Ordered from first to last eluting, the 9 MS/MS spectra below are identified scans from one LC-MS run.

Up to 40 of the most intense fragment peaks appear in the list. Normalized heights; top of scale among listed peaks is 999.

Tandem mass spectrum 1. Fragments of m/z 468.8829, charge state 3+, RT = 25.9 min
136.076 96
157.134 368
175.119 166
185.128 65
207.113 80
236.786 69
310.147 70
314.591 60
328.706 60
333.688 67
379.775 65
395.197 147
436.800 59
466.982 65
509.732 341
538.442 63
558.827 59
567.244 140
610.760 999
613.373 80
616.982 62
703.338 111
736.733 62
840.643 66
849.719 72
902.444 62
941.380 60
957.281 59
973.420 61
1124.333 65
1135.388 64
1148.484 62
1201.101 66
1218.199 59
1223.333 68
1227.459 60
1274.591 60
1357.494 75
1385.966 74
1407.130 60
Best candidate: ALSDNDDEVRDR
Assignment confidence: very likely, 90%
Bonds covered: 5 of 11
Annotated peaks: 175.119 y1 | 395.197 y6(2+) | 509.732 y8(2+) | 567.244 y9(2+) | 610.760 y10(2+) | 185.128 b2 | 941.380 b9-H2O | 157.134 a2

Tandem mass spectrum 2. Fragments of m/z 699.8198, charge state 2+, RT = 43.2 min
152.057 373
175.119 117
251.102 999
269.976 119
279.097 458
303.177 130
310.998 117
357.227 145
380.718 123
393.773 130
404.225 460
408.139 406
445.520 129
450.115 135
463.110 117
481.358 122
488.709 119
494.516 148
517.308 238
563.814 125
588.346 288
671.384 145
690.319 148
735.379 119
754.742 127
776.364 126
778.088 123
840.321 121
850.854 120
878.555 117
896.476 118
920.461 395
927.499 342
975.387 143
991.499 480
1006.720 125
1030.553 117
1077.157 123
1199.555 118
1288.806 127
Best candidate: DYEAGQM[Oxidation]ALTQR
Assignment confidence: near certain, 99%
Bonds covered: 9 of 11
Annotated peaks: 175.119 y1 | 303.177 y2 | 404.225 y3 | 517.308 y4 | 588.346 y5 | 735.379 y6 | 920.461 y8 | 991.499 y9 | 279.097 b2 | 408.139 b3 | 671.384 y6-CH4SO | 927.499 y9-CH4SO | 251.102 a2

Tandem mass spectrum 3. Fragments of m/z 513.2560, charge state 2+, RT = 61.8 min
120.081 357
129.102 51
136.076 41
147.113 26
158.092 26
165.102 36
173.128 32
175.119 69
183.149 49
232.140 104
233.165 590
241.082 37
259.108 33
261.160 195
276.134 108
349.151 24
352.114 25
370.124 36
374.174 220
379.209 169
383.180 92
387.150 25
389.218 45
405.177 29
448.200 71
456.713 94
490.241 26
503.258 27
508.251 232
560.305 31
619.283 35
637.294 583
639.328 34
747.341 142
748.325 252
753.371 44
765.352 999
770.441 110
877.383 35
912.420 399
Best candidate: IFQEEFGR
Assignment confidence: near certain, 99%
Bonds covered: 7 of 7
Annotated peaks: 175.119 y1 | 232.140 y2 | 379.209 y3 | 508.251 y4 | 637.294 y5 | 765.352 y6 | 383.180 y6(2+) | 912.420 y7 | 456.713 y7(2+) | 261.160 b2 | 389.218 b3 | 158.092 y1-NH3 | 490.241 y4-H2O | 619.283 y5-H2O | 747.341 y6-H2O | 748.325 y6-NH3 | 374.174 y6-H2O(2+) | 448.200 y7-NH3(2+) | 233.165 a2 | 276.134 int. FQ | 387.150 int. QEE | 405.177 int. FQE | 120.081 imm. F

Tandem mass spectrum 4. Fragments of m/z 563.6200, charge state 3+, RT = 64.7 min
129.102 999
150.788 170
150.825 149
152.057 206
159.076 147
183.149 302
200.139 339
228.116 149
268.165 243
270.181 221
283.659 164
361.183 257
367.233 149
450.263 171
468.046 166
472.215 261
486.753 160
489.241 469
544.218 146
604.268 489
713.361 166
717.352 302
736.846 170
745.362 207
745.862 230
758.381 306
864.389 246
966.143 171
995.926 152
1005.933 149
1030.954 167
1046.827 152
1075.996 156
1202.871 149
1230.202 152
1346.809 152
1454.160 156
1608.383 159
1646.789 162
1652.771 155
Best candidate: AKPIGVMQM[Oxidation]LDQGER
Assignment confidence: very likely, 85%
Bonds covered: 6 of 14
Annotated peaks: 361.183 y3 | 489.241 y4 | 604.268 y5 | 717.352 y6 | 864.389 y7 | 745.362 y13(2+) | 200.139 b2 | 486.753 b9(2+) | 472.215 y4-NH3 | 713.361 y13-CH4SO(2+) | 736.846 y13-NH3(2+) | 268.165 int. PIG | 270.181 int. IGV | 367.233 int. PIGV | 745.862 y13(2+) 13C

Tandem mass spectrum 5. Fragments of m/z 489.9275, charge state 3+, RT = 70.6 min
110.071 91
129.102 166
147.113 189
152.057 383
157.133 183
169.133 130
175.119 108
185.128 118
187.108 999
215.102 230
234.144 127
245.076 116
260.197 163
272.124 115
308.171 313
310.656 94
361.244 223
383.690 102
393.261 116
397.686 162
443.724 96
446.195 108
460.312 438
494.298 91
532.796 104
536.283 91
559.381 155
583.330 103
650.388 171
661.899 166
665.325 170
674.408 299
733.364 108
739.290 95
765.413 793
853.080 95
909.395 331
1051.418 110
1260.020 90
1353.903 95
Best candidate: LGHIDEEDVVTLK
Assignment confidence: near certain, 99%
Bonds covered: 9 of 12
Annotated peaks: 147.113 y1 | 260.197 y2 | 361.244 y3 | 460.312 y4 | 559.381 y5 | 674.408 y6 | 308.171 b3 | 536.283 b5 | 665.325 b6 | 397.686 b7(2+) | 909.395 b8 | 129.102 y1-H2O | 446.195 b8-H2O(2+) | 110.071 imm. H

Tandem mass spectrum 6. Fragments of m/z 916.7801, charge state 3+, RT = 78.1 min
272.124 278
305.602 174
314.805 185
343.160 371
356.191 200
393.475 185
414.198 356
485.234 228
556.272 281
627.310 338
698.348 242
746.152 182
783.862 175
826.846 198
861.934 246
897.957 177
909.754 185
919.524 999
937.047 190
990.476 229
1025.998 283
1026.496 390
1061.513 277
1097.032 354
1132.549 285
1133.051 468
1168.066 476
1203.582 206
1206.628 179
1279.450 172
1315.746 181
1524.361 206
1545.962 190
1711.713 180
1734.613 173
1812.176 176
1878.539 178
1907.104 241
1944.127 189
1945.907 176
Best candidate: AAEAAAAAAAEESGEEITADPKPHVWR
Assignment confidence: very likely, 90%
Bonds covered: 10 of 26
Annotated peaks: 919.524 y7 | 1206.628 y10 | 990.476 y17(2+) | 1025.998 y18(2+) | 1061.513 y19(2+) | 1097.032 y20(2+) | 1132.549 y21(2+) | 1168.066 y22(2+) | 1203.582 y23(2+) | 272.124 b3 | 343.160 b4 | 414.198 b5 | 485.234 b6 | 556.272 b7 | 627.310 b8 | 698.348 b9 | 1026.496 y18(2+) 13C | 1133.051 y21(2+) 13C

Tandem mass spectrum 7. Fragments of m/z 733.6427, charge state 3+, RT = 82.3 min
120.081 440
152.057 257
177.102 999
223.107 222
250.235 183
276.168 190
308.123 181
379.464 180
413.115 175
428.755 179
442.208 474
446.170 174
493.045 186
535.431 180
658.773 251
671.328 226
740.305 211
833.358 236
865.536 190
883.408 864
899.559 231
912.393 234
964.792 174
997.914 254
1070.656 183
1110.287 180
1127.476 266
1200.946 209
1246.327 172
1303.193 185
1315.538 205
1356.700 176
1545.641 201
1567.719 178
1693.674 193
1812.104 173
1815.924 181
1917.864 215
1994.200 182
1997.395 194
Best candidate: GFGDGTVSYGMEDPDDIHMR
Assignment confidence: very likely, 90%
Bonds covered: 5 of 19
Annotated peaks: 671.328 y5 | 883.408 y7 | 442.208 y7(2+) | 1127.476 y9 | 1315.538 y11 | 997.914 y18(2+) | 177.102 a2 | 308.123 int. SYG | 120.081 imm. F

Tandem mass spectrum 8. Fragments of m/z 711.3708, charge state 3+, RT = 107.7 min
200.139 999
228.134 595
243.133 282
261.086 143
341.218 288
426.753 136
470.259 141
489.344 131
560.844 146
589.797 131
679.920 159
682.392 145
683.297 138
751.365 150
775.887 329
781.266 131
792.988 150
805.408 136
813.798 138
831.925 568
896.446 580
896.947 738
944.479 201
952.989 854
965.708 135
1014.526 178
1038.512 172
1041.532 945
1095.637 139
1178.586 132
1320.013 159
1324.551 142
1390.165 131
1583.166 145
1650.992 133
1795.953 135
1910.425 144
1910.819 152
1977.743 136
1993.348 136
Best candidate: NLLEILEEHPGGLEGEQVR
Assignment confidence: very likely, 90%
Bonds covered: 6 of 18
Annotated peaks: 944.479 y9 | 1041.532 y10 | 1178.586 y11 | 589.797 y11(2+) | 831.925 y15(2+) | 896.446 y16(2+) | 952.989 y17(2+) | 228.134 b2 | 341.218 b3 | 470.259 b4 | 200.139 a2 | 243.133 int. LE | 896.947 y16(2+) 13C

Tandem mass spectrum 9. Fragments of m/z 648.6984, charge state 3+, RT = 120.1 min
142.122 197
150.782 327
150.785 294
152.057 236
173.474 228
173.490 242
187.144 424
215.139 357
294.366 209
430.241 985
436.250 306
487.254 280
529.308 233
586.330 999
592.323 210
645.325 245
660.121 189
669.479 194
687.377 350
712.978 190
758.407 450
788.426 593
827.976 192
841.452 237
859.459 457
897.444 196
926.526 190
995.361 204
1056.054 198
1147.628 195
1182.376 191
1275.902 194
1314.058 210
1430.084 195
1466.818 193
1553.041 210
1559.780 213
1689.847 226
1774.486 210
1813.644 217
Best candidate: ITPEFLSALIATTGVPSAR
Assignment confidence: very likely, 90%
Bonds covered: 7 of 18
Annotated peaks: 430.241 y4 | 529.308 y5 | 586.330 y6 | 687.377 y7 | 215.139 b2 | 788.426 b7 | 859.459 b8 | 841.452 b8-H2O | 187.144 a2 | 487.254 int. PEFL | 645.325 int. PEFLSA

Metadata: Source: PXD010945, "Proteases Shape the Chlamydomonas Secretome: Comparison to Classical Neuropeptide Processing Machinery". The sample analysed here came from Chlamydomonas reinhardtii. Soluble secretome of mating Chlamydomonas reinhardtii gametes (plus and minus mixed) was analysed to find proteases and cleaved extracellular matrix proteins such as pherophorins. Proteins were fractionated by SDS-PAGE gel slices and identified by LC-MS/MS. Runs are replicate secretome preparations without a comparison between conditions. The sample: material: soluble secretome of mating gametes; extract: SDS-PAGE gel slice, tryptic digest. enzyme=trypsin. Run on Orbitrap Fusion.